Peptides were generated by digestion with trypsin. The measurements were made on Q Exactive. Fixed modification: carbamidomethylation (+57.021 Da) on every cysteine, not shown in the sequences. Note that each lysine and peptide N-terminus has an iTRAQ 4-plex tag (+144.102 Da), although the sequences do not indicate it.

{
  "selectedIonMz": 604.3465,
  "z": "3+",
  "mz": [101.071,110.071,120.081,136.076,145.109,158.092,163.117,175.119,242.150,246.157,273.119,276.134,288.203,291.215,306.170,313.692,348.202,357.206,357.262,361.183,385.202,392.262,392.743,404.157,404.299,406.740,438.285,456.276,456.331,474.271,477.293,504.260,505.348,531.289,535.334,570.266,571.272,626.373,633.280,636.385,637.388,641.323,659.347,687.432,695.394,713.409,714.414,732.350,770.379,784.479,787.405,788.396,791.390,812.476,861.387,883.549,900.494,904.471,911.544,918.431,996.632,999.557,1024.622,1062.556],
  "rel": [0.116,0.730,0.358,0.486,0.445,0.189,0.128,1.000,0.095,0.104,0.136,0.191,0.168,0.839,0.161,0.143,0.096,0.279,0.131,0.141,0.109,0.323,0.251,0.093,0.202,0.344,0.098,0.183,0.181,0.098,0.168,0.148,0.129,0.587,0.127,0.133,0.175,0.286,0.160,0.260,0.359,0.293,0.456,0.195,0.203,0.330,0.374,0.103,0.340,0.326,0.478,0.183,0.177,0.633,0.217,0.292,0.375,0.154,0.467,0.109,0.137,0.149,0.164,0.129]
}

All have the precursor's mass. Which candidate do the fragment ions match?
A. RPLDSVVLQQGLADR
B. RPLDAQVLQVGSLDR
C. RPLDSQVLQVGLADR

Option A, RPLDSVVLQQGLADR. b and y ions matched: 17 for A, 3 for B and 8 for C.

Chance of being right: 99%
Ion assignments: 175.119 y1, 361.183 y3, 474.271 y4, 531.289 y5, 659.347 y6, 787.405 y7, 900.494 y8, 999.557 y9, 626.373 b4, 313.692 b4 2+, 713.409 b5, 357.206 b5 2+, 812.476 b6, 406.740 b6 2+, 911.544 b7, 456.276 b7 2+, 1024.622 b8, 158.092 y1-NH3, 273.119 y2-NH3, 770.379 y7-NH3, 385.202 y7-H2O 2+, 695.394 b5-H2O, 348.202 b5-H2O 2+, 784.479 a6, 883.549 a7, 996.632 a8, 242.150 int. LQ, 101.071 imm. Q, 145.109 whole tag